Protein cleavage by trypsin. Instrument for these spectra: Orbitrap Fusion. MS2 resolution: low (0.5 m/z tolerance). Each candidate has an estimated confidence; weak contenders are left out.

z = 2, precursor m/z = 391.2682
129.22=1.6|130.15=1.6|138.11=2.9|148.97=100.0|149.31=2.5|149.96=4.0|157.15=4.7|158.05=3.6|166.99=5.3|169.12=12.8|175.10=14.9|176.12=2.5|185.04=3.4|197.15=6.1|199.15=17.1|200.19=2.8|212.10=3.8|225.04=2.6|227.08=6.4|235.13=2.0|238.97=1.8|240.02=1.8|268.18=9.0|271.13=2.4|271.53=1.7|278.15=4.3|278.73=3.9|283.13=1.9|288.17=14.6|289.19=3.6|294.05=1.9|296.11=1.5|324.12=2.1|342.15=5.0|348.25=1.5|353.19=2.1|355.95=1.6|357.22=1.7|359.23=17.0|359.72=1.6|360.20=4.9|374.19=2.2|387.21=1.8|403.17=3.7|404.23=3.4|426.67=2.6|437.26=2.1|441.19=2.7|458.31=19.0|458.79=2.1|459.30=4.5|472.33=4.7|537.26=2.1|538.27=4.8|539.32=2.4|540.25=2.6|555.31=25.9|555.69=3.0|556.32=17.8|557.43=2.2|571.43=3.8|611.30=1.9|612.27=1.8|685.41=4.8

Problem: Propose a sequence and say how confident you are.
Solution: IIPVAIR
Conf.: almost certain

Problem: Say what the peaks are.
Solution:
y(1)-H2O 157.15
y(1) 175.10
a(2) 199.15
b(2) 227.08
y(2)-NH3 271.13
y(2) 288.17
b(3) 324.12
y(3)-NH3 342.15
y(3) 359.23
y(4) 458.31
y(5)-NH3 538.27
y(5) 555.31